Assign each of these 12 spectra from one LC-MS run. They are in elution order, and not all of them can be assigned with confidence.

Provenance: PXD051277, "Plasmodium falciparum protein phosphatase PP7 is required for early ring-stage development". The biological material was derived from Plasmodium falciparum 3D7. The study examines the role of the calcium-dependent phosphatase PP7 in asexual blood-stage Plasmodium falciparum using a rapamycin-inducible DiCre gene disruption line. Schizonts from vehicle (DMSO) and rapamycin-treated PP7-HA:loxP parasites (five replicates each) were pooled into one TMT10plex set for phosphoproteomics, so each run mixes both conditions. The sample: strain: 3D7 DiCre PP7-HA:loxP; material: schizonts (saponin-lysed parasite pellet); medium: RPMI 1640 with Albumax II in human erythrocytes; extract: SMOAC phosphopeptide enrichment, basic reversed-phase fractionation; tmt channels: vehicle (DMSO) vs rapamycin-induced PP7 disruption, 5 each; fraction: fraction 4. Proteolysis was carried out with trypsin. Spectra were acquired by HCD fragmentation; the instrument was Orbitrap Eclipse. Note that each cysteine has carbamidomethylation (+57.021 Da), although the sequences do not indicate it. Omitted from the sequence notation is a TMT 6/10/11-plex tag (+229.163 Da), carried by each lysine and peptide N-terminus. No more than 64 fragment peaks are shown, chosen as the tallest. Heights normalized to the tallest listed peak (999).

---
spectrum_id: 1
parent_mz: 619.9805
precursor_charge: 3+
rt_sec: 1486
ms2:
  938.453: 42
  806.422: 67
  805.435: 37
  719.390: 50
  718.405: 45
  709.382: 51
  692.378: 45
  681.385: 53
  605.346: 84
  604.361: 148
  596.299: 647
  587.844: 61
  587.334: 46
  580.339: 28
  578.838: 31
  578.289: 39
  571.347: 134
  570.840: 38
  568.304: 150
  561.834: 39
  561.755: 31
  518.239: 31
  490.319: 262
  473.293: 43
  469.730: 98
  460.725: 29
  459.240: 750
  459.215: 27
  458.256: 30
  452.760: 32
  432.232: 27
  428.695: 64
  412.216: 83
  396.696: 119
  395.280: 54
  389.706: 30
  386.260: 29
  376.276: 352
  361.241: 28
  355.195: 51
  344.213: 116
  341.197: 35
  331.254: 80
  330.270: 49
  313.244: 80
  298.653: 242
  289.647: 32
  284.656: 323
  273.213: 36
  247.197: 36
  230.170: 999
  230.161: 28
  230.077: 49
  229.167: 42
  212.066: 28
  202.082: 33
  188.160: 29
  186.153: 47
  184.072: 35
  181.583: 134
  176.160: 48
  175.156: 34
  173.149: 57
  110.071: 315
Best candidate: NDHINDNSNNNK with an M+1 precursor
Conf.: 98%
Neutral mass: 1856.920 Da (M+1 peak)
What each peak is:
- y1, 376.276
- y2, 490.319
- y3, 604.361
- y4, 718.405
- y5, 805.435
- b1, 344.213
- b2, 459.240
- b3, 596.299
- b3^2+, 298.653
- b4, 709.382
- b4^2+, 355.195
- b5^2+, 412.216
- b6, 938.453
- b6^2+, 469.730
- y2-NH3, 473.293
- y3-NH3, 587.334
- b3-H2O, 578.289
- b3-H2O^2+, 289.647
- b6-H2O^2+, 460.725
- b7-NH3^2+, 518.239
- b8-NH3^2+, 561.755
- a3, 568.304
- a4, 681.385
- internal NS-H2O, 184.072
- internal NS, 202.082
- internal ND, 230.077
- imm H, 110.071
- intact tag, 230.170

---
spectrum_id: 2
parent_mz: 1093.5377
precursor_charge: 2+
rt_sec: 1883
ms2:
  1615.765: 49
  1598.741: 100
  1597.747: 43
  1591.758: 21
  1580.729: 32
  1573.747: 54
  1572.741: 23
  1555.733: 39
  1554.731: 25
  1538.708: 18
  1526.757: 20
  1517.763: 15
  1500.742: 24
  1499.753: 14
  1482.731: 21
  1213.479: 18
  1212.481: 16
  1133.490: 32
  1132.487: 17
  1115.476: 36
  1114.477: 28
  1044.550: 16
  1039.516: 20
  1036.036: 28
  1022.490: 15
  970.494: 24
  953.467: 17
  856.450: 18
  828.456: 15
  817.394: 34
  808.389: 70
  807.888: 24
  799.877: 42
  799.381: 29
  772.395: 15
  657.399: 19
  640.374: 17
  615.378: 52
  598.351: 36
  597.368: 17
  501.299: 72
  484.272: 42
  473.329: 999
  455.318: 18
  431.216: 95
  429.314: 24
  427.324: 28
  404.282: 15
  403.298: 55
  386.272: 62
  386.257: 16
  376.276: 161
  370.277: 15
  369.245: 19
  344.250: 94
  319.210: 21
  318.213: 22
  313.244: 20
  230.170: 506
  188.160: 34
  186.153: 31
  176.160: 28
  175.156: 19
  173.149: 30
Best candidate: RDRSENSVENT(ph)DPK with an M+1 precursor
Conf.: 45%
Also possible: RDRSENS(ph)VENTDPK with an M+1 precursor [35%]
These differ only in where the modification sits.
Neutral mass: 2185.061 Da (M+1 peak)
What each peak is for the leading candidate:
- y1, 376.276
- y2, 473.329
- b1, 386.272
- b2, 501.299
- b3, 657.399
- y2-H2O, 455.318
- b2-NH3, 484.272
- b3-NH3, 640.374
- b5-NH3, 856.450
- b6-NH3, 970.494
- b11-H3PO4, 1499.753
- b12-H3PO4^2+, 807.888
- intact tag, 230.170
- b12-H3PO4^2+ isotope, 808.389

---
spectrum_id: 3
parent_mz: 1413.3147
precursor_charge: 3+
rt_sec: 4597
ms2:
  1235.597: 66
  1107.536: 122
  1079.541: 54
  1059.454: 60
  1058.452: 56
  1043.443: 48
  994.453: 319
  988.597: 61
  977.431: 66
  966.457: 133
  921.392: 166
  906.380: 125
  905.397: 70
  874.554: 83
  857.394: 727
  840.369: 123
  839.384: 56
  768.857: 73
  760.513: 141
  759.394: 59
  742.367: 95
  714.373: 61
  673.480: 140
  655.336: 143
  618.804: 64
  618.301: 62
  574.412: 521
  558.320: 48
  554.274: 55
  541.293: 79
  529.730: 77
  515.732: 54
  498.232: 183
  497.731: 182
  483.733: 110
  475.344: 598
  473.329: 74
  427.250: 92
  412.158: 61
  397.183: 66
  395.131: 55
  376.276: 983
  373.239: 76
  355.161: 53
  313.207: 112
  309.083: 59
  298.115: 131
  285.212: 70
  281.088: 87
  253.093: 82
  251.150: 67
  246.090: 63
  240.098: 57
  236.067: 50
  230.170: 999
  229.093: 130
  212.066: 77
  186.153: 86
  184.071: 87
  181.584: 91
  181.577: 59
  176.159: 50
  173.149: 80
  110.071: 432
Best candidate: M(ox)NNNSDHLQQN(deam)GVMNLNS(ph)NNVENNNNNNSVVVK
Conf.: 35%
Also possible: M(ox)NNNSDHLQQNGVMNLN(deam)S(ph)NNVENNNNNNSVVVK [5%]; M(ox)NNNSDHLQQNGVMNLNS(ph)N(deam)NVENNNNNNSVVVK [5%]; M(ox)NNNSDHLQQNGVMNLNS(ph)NN(deam)VENNNNNNSVVVK [5%]
Neutral mass: 4236.922 Da
What each peak is for the leading candidate:
- y1, 376.276
- y2, 475.344
- y3, 574.412
- y4, 673.480
- y5, 760.513
- y6, 874.554
- y7, 988.597
- b6, 921.392
- b7, 1058.452
- b7^2+, 529.730
- y11-NH3^2+, 714.373
- b2-CH4SO, 427.250
- b3-CH4SO, 541.293
- b4-CH4SO, 655.336
- b5-CH4SO, 742.367
- b6-CH4SO, 857.394
- b7-CH4SO, 994.453
- b8-CH4SO, 1107.536
- b9-CH4SO, 1235.597
- internal LNS(ph), 395.131
- imm H, 110.071
- intact tag, 230.170
- b7 isotope, 1059.454

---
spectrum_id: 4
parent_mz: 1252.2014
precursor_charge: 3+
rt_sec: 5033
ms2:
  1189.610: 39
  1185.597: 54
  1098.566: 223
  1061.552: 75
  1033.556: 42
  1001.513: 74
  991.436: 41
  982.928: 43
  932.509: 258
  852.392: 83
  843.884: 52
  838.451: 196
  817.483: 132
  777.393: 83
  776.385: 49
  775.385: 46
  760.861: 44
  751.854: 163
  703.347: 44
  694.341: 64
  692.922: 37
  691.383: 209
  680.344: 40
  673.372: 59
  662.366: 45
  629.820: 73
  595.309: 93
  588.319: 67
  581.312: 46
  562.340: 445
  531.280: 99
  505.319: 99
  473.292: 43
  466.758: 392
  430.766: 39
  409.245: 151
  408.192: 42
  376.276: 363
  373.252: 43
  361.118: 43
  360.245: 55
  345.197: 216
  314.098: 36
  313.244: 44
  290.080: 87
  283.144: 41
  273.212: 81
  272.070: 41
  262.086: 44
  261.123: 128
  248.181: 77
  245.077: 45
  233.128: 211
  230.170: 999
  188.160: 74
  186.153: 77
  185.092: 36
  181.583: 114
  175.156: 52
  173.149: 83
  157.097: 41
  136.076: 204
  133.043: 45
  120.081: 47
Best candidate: DKDDEQS(ph)EDSNYDECEASPYFEGEK with an M+1 precursor
Conf.: 95%
Also possible: DKDDEQSEDS(ph)NYDECEASPYFEGEK with an M+1 precursor [5%]
These differ only in where the modification sits.
Neutral mass: 3753.582 Da (M+1 peak)
What each peak is for the leading candidate:
- y1, 376.276
- y2, 505.319
- y3, 562.340
- y4, 691.383
- y5, 838.451
- y6, 1001.513
- y7, 1098.566
- y8, 1185.597
- b1, 345.197
- b3, 817.483
- b3^2+, 409.245
- b4, 932.509
- b4^2+, 466.758
- b5, 1061.552
- b5^2+, 531.280
- b6, 1189.610
- b6^2+, 595.309
- y4-H2O, 673.372
- b7-H3PO4^2+, 629.820
- b8-H3PO4^2+, 694.341
- b9-H3PO4^2+, 751.854
- b11-H3PO4^2+, 852.392
- b13-H3PO4^2+, 991.436
- a5, 1033.556
- internal SP-CO, 157.097
- internal SP, 185.092
- internal PY-CO, 233.128
- internal DE, 245.077
- internal PY, 261.123
- internal EC-CO, 262.086
- internal EC-H2O, 272.070
- internal EC, 290.080
- internal CEA, 361.118
- internal PYF, 408.192
- internal KD, 473.292
- internal KDD, 588.319
- imm F, 120.081
- imm C(cam), 133.043
- imm Y, 136.076
- intact tag, 230.170

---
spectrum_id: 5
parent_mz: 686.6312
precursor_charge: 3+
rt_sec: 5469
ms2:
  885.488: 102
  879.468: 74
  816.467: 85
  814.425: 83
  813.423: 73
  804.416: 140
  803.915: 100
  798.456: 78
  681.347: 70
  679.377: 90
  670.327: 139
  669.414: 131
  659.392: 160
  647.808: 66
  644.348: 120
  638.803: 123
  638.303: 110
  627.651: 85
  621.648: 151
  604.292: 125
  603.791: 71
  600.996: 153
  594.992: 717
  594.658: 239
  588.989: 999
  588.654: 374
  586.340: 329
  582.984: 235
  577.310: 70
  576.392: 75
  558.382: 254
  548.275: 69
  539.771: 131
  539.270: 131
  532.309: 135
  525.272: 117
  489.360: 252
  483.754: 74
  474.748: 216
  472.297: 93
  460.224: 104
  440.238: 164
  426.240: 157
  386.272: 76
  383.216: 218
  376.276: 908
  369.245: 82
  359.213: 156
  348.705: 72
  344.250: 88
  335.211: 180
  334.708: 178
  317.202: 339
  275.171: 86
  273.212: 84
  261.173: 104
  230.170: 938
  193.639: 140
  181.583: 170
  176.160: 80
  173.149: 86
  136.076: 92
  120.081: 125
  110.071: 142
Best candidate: RYFS(ph)NS(ph)EES(ph)IK
Conf.: 99%
Neutral mass: 2056.872 Da
What each peak is:
- y1, 376.276
- y2, 489.360
- b1, 386.272
- b1^2+, 193.639
- b2^2+, 275.171
- b3^2+, 348.705
- y3-H3PO4, 558.382
- y5-H3PO4, 816.467
- b2-NH3, 532.309
- b3-NH3, 679.377
- b4-H3PO4^2+, 383.216
- b5-H3PO4, 879.468
- b5-H3PO4^2+, 440.238
- imm F, 120.081
- imm Y, 136.076
- intact tag, 230.170

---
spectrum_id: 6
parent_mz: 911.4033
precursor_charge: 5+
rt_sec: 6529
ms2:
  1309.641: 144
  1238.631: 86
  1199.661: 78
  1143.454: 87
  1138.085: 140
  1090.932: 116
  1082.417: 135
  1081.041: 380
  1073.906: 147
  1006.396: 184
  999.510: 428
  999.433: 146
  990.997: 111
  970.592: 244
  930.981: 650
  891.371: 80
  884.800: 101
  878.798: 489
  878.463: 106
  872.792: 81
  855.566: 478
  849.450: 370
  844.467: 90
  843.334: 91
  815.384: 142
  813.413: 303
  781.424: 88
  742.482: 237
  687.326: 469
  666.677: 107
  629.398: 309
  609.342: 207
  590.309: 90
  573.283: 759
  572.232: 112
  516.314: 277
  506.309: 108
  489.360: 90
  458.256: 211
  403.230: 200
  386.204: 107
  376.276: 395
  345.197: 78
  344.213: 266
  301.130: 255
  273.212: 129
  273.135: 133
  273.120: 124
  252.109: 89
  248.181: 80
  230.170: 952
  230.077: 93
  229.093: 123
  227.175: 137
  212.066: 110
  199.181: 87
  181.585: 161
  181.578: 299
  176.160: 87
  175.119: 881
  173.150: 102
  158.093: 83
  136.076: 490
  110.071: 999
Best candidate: NNDNQS(ph)DNNNNNHMNNDIYHYNNNRNDDILLILDR with an M+1 precursor
Conf.: 65%
Also possible: NNDNQS(ph)DNNNNNHMN(deam)NDIYHYNNNRNDDILLILDR [10%]; NNDNQS(ph)DNNNNNHMNN(deam)DIYHYNNNRNDDILLILDR [5%]
Deamidation and a 13C precursor both add about 1 Da.
Neutral mass: 4551.980 Da (M+1 peak)
What each peak is for the leading candidate:
- y1, 175.119
- y3, 403.230
- y4, 516.314
- y5, 629.398
- y6, 742.482
- y7, 855.566
- y8, 970.592
- y10, 1199.661
- y14^2+, 849.450
- y15^2+, 930.981
- y16^2+, 999.510
- y16^3+, 666.677
- y17^2+, 1081.041
- b1, 344.213
- b2, 458.256
- b3, 573.283
- b4, 687.326
- b5, 815.384
- b16^2+, 1082.417
- y1-NH3, 158.093
- y2-NH3, 273.120
- y3-NH3, 386.204
- y16-NH3^2+, 990.997
- b7-H3PO4, 999.433
- b17-H3PO4^2+, 1090.932
- internal IL-CO, 199.181
- internal IL, 227.175
- internal NN, 229.093
- internal ND, 230.077
- internal NH, 252.109
- internal YH-CO, 273.135
- internal YH, 301.130
- imm H, 110.071
- imm Y, 136.076
- intact tag, 230.170

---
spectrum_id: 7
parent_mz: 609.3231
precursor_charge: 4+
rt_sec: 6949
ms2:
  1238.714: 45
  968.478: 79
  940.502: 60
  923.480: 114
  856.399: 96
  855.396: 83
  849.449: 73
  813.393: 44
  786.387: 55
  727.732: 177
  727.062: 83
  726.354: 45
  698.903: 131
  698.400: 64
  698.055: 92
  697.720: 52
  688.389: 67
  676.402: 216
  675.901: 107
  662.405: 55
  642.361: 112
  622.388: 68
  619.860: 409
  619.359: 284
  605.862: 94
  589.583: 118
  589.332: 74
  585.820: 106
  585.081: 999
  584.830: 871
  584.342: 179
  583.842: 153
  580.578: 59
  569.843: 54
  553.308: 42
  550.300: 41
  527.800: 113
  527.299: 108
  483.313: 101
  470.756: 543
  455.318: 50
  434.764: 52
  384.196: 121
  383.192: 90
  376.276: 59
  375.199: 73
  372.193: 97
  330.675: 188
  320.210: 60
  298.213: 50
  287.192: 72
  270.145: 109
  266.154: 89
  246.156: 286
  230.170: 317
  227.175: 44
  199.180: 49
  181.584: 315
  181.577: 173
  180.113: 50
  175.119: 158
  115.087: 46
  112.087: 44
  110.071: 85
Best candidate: GPVREGDILALLET(ph)EREAR with an M+1 precursor
Conf.: 99%
Neutral mass: 2433.263 Da (M+1 peak)
What each peak is:
- y1, 175.119
- y2, 246.156
- y3, 375.199
- y4^2+, 266.154
- y5^2+, 330.675
- b1, 287.192
- b3, 483.313
- b4^2+, 320.210
- b7, 940.502
- b7^2+, 470.756
- b8^2+, 527.299
- b9^2+, 583.842
- b10^2+, 619.359
- b11^2+, 675.901
- y6-H3PO4^2+, 372.193
- y12-H3PO4^2+, 698.400
- b4-NH3, 622.388
- b7-NH3, 923.480
- a3, 455.318
- internal ILA, 298.213
- imm R-NH3, 112.087
- intact tag, 230.170
- b8^2+ isotope, 527.800
- b9^2+ isotope, 584.342
- b10^2+ isotope, 619.860
- b11^2+ isotope, 676.402
- y12-H3PO4^2+ isotope, 698.903

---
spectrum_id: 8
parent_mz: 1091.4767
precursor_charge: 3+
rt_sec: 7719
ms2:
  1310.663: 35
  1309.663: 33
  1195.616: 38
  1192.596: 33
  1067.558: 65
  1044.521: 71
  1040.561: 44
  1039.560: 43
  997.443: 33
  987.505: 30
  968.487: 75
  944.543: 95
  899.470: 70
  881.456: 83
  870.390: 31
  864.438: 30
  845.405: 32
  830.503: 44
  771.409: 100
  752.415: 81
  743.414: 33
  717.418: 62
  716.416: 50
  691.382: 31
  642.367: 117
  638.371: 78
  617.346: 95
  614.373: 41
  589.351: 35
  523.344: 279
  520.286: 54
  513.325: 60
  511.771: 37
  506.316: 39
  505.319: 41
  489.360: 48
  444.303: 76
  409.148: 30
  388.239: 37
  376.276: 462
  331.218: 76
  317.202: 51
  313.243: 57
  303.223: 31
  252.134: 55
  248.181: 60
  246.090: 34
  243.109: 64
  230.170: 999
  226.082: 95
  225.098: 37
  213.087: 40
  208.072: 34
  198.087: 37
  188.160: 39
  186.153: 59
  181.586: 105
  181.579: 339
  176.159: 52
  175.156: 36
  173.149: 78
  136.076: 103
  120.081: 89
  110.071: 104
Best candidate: TLS(ph)EEQS(ph)VQNMNQNSFYENDFK with an M+2 precursor
Conf.: 60%
Also possible: TLS(ph)EEQSVQNMNQNS(ph)FYENDFK with an M+2 precursor [35%]
These differ only in where the modification sits.
Neutral mass: 3271.408 Da (M+2 peak)
What each peak is for the leading candidate:
- y1, 376.276
- y2, 523.344
- y3, 638.371
- y4, 752.415
- y5, 881.456
- y6, 1044.521
- b1, 331.218
- b2, 444.303
- b6, 997.443
- y2-NH3, 506.316
- y5-NH3, 864.438
- b3-H3PO4, 513.325
- b4-H3PO4, 642.367
- b5-H3PO4, 771.409
- b6-H3PO4, 899.470
- a1, 303.223
- imm F, 120.081
- imm Y, 136.076
- intact tag, 230.170

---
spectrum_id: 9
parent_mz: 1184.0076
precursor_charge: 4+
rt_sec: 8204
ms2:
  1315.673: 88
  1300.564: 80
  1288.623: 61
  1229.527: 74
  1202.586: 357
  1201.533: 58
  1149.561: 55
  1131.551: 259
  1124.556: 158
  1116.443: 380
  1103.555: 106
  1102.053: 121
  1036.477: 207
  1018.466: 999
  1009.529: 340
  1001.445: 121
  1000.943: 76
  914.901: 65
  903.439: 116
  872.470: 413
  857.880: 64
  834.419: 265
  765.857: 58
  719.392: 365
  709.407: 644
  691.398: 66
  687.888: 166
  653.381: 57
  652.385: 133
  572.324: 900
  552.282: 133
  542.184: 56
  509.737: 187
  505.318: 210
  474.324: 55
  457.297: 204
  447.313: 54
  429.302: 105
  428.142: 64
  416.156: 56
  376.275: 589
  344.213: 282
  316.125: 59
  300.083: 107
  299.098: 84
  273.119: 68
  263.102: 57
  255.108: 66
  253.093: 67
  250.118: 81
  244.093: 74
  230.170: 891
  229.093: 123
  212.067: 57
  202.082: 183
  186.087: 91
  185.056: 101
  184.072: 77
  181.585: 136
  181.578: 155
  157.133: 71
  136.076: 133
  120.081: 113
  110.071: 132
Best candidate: NLDFDS(ph)DIAISNANNESNNYLTANS(ph)DNEYDHYGFEK with an M+1 precursor
Conf.: 95%
Neutral mass: 4732.001 Da (M+1 peak)
What each peak is:
- y1, 376.275
- y2, 505.318
- y3, 652.385
- y4, 709.407
- y5, 872.470
- y6, 1009.529
- y7, 1124.556
- y10^2+, 765.857
- b1, 344.213
- b2, 457.297
- b3, 572.324
- b4, 719.392
- b5, 834.419
- b7, 1116.443
- b8, 1229.527
- b9, 1300.564
- y4-H2O, 691.398
- y12-H3PO4^2+, 857.880
- y13-H3PO4^2+, 914.901
- y15-H3PO4^2+, 1000.943
- b6-H3PO4, 903.439
- b7-H3PO4, 1018.466
- b8-H3PO4, 1131.551
- b9-H3PO4, 1202.586
- b10-H3PO4, 1315.673
- a2, 429.302
- a8, 1201.533
- internal SN-H2O, 184.072
- internal NA, 186.087
- internal SN, 202.082
- internal NN, 229.093
- internal NE, 244.093
- internal DH, 253.093
- internal SNA-H2O, 255.108
- internal DF, 263.102
- internal SNA, 273.119
- internal SNN, 316.125
- internal YDH, 416.156
- imm H, 110.071
- imm F, 120.081
- imm Y, 136.076
- intact tag, 230.170
- y15-H3PO4^2+ isotope, 1001.445

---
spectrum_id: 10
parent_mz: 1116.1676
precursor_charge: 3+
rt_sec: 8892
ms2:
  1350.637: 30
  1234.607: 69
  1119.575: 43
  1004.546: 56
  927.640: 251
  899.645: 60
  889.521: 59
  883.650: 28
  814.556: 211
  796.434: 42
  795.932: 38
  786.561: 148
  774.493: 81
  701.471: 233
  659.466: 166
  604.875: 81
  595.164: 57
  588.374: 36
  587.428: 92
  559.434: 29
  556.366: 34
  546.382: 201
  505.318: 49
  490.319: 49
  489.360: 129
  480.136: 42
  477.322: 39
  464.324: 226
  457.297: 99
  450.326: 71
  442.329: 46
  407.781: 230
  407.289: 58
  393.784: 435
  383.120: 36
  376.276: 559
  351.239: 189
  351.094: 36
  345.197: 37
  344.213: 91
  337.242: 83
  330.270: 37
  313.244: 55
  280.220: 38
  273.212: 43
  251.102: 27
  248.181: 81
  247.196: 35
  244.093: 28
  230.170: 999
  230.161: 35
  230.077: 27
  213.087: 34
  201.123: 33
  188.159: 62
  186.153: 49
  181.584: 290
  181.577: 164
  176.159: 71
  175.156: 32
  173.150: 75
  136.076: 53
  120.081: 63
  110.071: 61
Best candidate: KNILPS(ph)DS(ph)S(ph)EDLDDDDDDLGLK
Conf.: 80%
Neutral mass: 3345.481 Da
What each peak is:
- y1, 376.276
- y2, 489.360
- y3, 546.382
- y4, 659.466
- y5, 774.493
- y6, 889.521
- y7, 1004.546
- y8, 1119.575
- y9, 1234.607
- b1, 587.428
- b2, 701.471
- b2^2+, 351.239
- b3, 814.556
- b3^2+, 407.781
- b4, 927.640
- b4^2+, 464.324
- b7-H3PO4^2+, 604.875
- a1, 559.434
- a3, 786.561
- a4, 899.645
- intact tag, 230.170

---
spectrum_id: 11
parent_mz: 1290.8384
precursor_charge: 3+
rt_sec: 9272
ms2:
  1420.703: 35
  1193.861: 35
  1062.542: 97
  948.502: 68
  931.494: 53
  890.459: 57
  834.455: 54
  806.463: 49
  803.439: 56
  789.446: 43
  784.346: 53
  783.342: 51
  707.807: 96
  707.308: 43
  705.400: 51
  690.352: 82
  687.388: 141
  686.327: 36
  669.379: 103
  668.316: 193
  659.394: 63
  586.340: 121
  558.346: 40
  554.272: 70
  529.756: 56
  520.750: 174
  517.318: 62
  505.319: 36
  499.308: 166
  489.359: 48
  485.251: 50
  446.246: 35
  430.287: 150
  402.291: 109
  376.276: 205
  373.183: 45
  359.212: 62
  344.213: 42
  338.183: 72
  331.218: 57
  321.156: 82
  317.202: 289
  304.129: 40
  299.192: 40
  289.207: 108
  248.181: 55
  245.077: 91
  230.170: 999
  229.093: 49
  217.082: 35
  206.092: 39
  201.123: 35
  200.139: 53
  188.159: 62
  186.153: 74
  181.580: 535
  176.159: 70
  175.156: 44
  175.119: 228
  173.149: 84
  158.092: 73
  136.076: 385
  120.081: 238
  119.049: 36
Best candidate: SLSSTFNNIDEY(ph)YY(ph)SADEEDTRDNS(ph)FYR
Conf.: 30%
Also possible: SLSSTFNNIDEY(ph)Y(ph)YSADEEDTRDNS(ph)FYR [30%]; SLSSTFNNIDEYY(ph)Y(ph)SADEEDTRDNS(ph)FYR [25%]
These differ only in where the modification sits.
Neutral mass: 3869.493 Da
What each peak is for the leading candidate:
- y1, 175.119
- y2, 338.183
- y3, 485.251
- b1, 317.202
- b2, 430.287
- b3, 517.318
- b5, 705.400
- y1-NH3, 158.092
- y2-NH3, 321.156
- y4-H3PO4, 554.272
- y5-H3PO4, 668.316
- y6-H3PO4, 783.342
- y8-H3PO4^2+, 520.750
- y11-H3PO4^2+, 707.308
- b3-H2O, 499.308
- b4-H2O, 586.340
- b5-H2O, 687.388
- b6-H2O, 834.455
- b7-H2O, 948.502
- b8-H2O, 1062.542
- a1, 289.207
- a2, 402.291
- internal LS, 201.123
- internal DT, 217.082
- internal NN, 229.093
- internal DE, 245.077
- internal DTR, 373.183
- imm F, 120.081
- imm Y, 136.076
- intact tag, 230.170

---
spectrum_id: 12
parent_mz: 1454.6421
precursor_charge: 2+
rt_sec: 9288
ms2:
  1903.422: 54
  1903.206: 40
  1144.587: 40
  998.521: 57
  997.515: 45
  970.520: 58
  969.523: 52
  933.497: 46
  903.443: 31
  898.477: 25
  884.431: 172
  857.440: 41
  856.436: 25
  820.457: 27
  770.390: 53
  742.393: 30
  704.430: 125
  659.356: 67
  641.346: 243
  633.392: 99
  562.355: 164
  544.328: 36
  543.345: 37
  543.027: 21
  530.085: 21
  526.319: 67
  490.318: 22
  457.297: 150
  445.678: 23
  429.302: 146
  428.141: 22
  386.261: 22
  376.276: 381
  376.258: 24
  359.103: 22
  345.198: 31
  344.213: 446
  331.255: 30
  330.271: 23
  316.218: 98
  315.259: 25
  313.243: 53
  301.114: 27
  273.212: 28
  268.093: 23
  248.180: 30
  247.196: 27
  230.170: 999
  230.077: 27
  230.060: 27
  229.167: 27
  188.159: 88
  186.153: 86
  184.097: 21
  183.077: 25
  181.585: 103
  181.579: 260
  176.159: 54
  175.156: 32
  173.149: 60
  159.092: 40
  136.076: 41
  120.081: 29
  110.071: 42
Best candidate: NIS(ph)DENIFYS(ph)CELNDAAWK with an M+1 precursor
Conf.: 80%
Also possible: NIS(ph)DENIFY(ph)SCELNDAAWK with an M+1 precursor [15%]
These differ only in where the modification sits.
Neutral mass: 2907.270 Da (M+1 peak)
What each peak is for the leading candidate:
- y1, 376.276
- y2, 562.355
- y3, 633.392
- y4, 704.430
- y6, 933.497
- b1, 344.213
- b2, 457.297
- b3-H3PO4, 526.319
- b4-H3PO4, 641.346
- b5-H3PO4, 770.390
- b6-H3PO4, 884.431
- b7-H3PO4, 997.515
- b8-H3PO4, 1144.587
- a1, 316.218
- a2, 429.302
- internal ND, 230.077
- internal NDA, 301.114
- imm F, 120.081
- imm Y, 136.076
- imm W, 159.092
- intact tag, 230.170
- b7-H3PO4 isotope, 998.521